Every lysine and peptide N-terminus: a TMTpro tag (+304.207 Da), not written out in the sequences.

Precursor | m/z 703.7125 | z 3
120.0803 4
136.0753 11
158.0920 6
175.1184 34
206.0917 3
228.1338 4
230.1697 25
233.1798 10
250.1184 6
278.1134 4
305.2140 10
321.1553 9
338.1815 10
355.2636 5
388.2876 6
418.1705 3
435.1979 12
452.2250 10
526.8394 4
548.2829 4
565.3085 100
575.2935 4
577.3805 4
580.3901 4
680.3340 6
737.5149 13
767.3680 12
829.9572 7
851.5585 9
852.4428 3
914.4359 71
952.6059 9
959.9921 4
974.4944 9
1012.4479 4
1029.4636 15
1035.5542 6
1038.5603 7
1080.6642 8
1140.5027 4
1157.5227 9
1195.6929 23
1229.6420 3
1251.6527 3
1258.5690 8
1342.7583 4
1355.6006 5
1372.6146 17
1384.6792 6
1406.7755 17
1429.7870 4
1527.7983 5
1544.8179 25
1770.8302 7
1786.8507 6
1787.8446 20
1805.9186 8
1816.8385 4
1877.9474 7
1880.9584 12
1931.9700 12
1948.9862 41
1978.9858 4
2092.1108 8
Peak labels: 175.12 -> y1+ +R | 338.18 -> y2+ +Y | 452.23 -> y3+ +N | 565.31 -> y4+ +I | 680.33 -> y5+ +D | 767.37 -> y6+ +S | 914.44 -> y7+ +F | 1029.46 -> y8+ +D | 1157.52 -> y9+ +Q | 1258.57 -> y10+ +T | 1372.61 -> y11+ +N | 737.51 -> b1+ +K | 851.56 -> b2+ +N | 952.61 -> b3+ +T | 1080.66 -> b4+ +Q | 1195.69 -> b5+ +D | 1342.76 -> b6+ +F | 1429.79 -> b7+ +S | 1544.82 -> b8+ +D | 158.09 -> y1-NH3+ | 321.16 -> y2-NH3+ | 435.20 -> y3-NH3+ | 548.28 -> y4-NH3+ | 1140.50 -> y9-NH3+ | 1527.80 -> b8-NH3+ | 228.13 -> int. IN | 250.12 -> int. NY-CO | 278.11 -> int. NY | 120.08 -> Imm-F | 136.08 -> Imm-Y | 305.21 -> cleaved tag
Best match: KNTQDFSDINYR
Certainty: 99%
Mods: only the fixed ones | Formula: C80[13C]14H147N21[15N]4O29 | Theoretical neutral mass: 2108.1148 Da | Precursor error: +0.4 ppm | Explained intensity: 63% | Bonds covered: 11 of 11 | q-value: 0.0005

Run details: The sample is from Mus musculus. Tissue pulverised in liquid nitrogen; whole-tissue lysate in Laemmli buffer or low-soluble fraction after SDS/water washes; S-Trap trypsin digestion, TMT16plex labelling, high-pH RP fractionation; nano-LC C18 on Orbitrap Fusion Lumos, positive DDA. The sample: strain: C57BL/6J; genotype: wild type; mixed in run: ages 6, 15, 24 and 30 months. Proteins were proteolysed with trypsin. The mass spectrometer was Orbitrap Fusion Lumos.